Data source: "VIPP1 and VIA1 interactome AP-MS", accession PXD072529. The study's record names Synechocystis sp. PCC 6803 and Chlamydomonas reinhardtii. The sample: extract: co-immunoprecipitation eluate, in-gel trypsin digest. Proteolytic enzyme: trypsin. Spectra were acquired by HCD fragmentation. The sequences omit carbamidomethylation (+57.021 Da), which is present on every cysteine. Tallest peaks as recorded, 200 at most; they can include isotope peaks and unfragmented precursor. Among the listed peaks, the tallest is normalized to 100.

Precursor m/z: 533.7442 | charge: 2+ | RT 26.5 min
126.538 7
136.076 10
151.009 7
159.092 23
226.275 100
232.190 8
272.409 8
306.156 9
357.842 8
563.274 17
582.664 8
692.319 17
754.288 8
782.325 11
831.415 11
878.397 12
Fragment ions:
mz,ion
563.274,y7
692.319,y8
878.397,y9
159.092,imm W
Top candidate: STWESGSGAGK (confidence 90%)
Molecular formula: C44H67N13O18
Calculated monoisotopic mass: 1065.4727 Da
Mass error: +1.1 ppm
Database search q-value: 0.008
Protein: Uncharacterized protein (CHLRE_01g001100v5, A0A2K3E4N7)
Measured neutral mass: 1065.474 Da